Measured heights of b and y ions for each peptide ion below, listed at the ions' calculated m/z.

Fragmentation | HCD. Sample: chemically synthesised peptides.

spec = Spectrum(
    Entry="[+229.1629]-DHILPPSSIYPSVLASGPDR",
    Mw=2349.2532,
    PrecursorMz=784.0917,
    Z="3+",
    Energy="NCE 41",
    mzs=[175.119,241.632,298.174,345.197,354.716,387.199,403.242,444.220,482.256,531.252,595.340,602.289,708.424,715.373,814.442,901.474,998.527,1161.590],
    intensities=[30,3,7,24,12,3,5,7,98,11,78,15,100,19,7,13,51,11],
    ann=["y1","b2²⁺","b3²⁺","b1","b4²⁺","y3","b5²⁺","y4","b2","y5","b3","y6","b4","y7","y8","y9","y10","y11"]
)

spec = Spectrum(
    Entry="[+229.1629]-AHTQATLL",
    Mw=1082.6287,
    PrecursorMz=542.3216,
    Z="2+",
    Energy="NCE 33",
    mzs=[132.102,245.186,334.190,369.708,420.232,438.266,476.774,539.314,667.372,738.410,839.457],
    intensities=[3,17,66,100,86,17,14,14,17,17,11],
    ann=["y1","y2","b4²⁺","b5²⁺","b6²⁺","b2","b7²⁺","b3","b4","b5","b6"]
)

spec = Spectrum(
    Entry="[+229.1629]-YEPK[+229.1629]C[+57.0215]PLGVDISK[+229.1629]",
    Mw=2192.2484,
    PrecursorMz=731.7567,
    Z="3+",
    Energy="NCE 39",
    mzs=[376.276,393.234,463.308,488.797,522.276,568.812,576.392,617.339,619.329,673.881,691.419,702.391,751.926,790.487,809.439,836.497,847.509,901.018,909.497,960.593,976.587,1057.646,1136.617,1217.676,1346.754,1403.776,1617.871],
    intensities=[52,72,70,18,100,37,61,7,9,15,37,15,4,14,25,16,39,2,2,8,8,35,3,11,3,2,2],
    ann=["y1","b1","y2","b4²⁺","b2","b5²⁺","y3","b6²⁺","b3","b7²⁺","y4","b8²⁺","b9²⁺","y5","b10²⁺","y11²⁺","y6","y12²⁺","b12²⁺","y7","b4","y8","b5","y9","b7","b8","b10"]
)

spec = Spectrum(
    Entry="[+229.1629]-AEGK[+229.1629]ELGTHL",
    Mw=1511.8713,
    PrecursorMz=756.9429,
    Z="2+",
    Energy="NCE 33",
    mzs=[269.161,301.207,370.208,427.230,430.250,487.290,540.314,542.322,543.832,572.342,606.843,622.866,691.396,844.529,973.572,1026.615,1083.636,1086.656,1143.677,1212.679,1244.725],
    intensities=[29,8,6,8,14,12,7,1,11,12,2,31,100,3,9,1,7,6,5,4,13],
    ann=["y2","b1","y3","y4","b2","b5²⁺","y5","y8²⁺","b6²⁺","b7²⁺","y9²⁺","b8²⁺","b9²⁺","b4","b5","y7","y8","b6","b7","y9","b8"]
)

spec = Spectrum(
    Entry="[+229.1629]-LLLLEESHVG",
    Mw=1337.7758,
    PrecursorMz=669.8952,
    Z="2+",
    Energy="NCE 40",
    mzs=[175.108,312.167,343.254,399.199,456.338,569.422,582.845,682.506,811.549,940.592,1027.624],
    intensities=[3,17,44,5,61,100,7,73,73,66,53],
    ann=["y2","y3","b1","y4","b2","b3","b8²⁺","b4","b5","b6","b7"]
)

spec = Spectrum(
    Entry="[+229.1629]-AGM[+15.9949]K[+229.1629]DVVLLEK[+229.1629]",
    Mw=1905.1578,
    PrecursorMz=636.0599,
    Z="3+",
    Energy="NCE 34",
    mzs=[301.207,358.229,376.276,431.765,489.278,505.318,538.812,588.347,618.402,644.889,701.431,731.486,765.952,803.486,830.555,929.623,1044.650],
    intensities=[21,5,53,5,100,53,37,58,68,42,26,58,16,5,32,42,5],
    ann=["b1","b2","y1","b4²⁺","b5²⁺","y2","b6²⁺","b7²⁺","y3","b8²⁺","b9²⁺","y4","b10²⁺","y10²⁺","y5","y6","y7"]
)

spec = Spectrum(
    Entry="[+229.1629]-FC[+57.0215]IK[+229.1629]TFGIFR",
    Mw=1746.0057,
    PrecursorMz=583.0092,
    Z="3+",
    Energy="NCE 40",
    mzs=[175.119,322.187,377.239,435.271,492.293,504.309,537.269,549.337,554.833,605.879,628.367,639.361,650.353,656.878,685.894,713.420,740.409,786.954,1097.667,1210.751,1312.749,1370.782],
    intensities=[80,11,21,3,13,24,30,8,28,9,28,14,13,100,29,20,17,16,5,3,3,4],
    ann=["y1","y2","b1","y3","y4","b4²⁺","b2","y7²⁺","b5²⁺","y8²⁺","b6²⁺","y5","b3","b7²⁺","y9²⁺","b8²⁺","y6","b9²⁺","y7","y8","b7","y9"]
)

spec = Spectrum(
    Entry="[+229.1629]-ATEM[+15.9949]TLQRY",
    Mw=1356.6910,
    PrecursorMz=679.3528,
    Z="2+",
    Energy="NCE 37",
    mzs=[182.081,301.207,338.182,402.255,466.241,531.298,579.325,588.816,678.333,680.373,779.381,892.465,1020.523,1057.498],
    intensities=[42,68,17,44,11,94,100,9,32,35,48,45,11,8],
    ann=["y1","b1","y2","b2","y3","b3","y4","b8²⁺","b4","y5","b5","b6","b7","y8"]
)

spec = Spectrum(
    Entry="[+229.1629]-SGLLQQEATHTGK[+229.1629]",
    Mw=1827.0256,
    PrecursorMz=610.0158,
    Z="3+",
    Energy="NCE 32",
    mzs=[317.202,336.206,374.224,376.276,386.729,422.248,433.297,486.769,487.308,534.345,550.799,600.392,614.828,647.851,671.404,698.375,726.886,728.450,756.423,772.451,843.489,856.509,972.531,985.552,1056.589,1100.590,1157.636],
    intensities=[4,39,3,8,14,12,69,4,32,100,2,46,2,11,42,12,2,42,2,23,14,14,6,20,18,2,20],
    ann=["b1","y4²⁺","b2","y1","y5²⁺","y6²⁺","y2","y7²⁺","b3","y3","y8²⁺","b4","y9²⁺","b10²⁺","y4","b11²⁺","b12²⁺","b5","y12²⁺","y5","y6","b6","y7","b7","b8","y8","b9"]
)

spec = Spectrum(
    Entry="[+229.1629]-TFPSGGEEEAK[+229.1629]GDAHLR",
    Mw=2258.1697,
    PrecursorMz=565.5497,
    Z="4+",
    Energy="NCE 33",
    mzs=[175.119,213.135,248.653,288.203,331.218,334.677,425.262,478.286,496.299,513.306,548.825,575.339,611.326,613.346,662.371,668.347,677.867,719.393,742.389,770.899,776.414,799.410,842.926,882.446,905.457,1034.499],
    intensities=[16,4,3,6,32,1,5,100,37,14,27,1,3,26,13,14,25,11,5,7,19,14,11,1,9,2],
    ann=["y1","y3²⁺","y4²⁺","y2","b1","y6²⁺","y3","b2","y4","y7²⁺","y8²⁺","b3","y5","y9²⁺","b4","y6","y10²⁺","b5","y11²⁺","y12²⁺","b6","y13²⁺","y14²⁺","b13²⁺","b7","b8"]
)

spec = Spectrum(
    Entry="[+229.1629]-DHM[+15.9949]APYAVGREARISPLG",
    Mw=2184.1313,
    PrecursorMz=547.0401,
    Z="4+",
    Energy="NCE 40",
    mzs=[189.123,241.632,286.176,315.149,345.197,350.668,373.208,480.726,482.256,495.944,528.301,577.836,613.354,629.291,672.340,694.886,700.329,713.430,743.412,778.931,842.473,852.448],
    intensities=[2,57,13,55,45,10,3,1,100,1,3,5,22,4,1,29,3,6,72,14,3,1],
    ann=["y2","b2²⁺","y3","b3²⁺","b1","b4²⁺","y4","b6²⁺","b2","y14³⁺","y10²⁺","y11²⁺","y12²⁺","b3","b10²⁺","y13²⁺","b4","y7","y14²⁺","y15²⁺","y8","y16²⁺"]
)

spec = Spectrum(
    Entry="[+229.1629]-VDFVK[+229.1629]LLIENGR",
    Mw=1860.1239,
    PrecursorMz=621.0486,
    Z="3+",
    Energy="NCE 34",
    mzs=[175.119,232.140,329.239,346.183,444.266,475.226,524.334,580.876,586.372,588.310,591.334,635.906,637.418,690.402,693.960,701.394,709.440,758.481,766.954,814.478,815.503,844.013],
    intensities=[23,31,23,64,84,9,56,63,20,18,10,8,100,8,48,16,96,70,38,9,16,23],
    ann=["y1","y2","b1","y3","b2","y4","b5²⁺","b6²⁺","y8²⁺","y5","b3","y9²⁺","b7²⁺","b4","b8²⁺","y6","y10²⁺","b9²⁺","y11²⁺","y7","b10²⁺","b11²⁺"]
)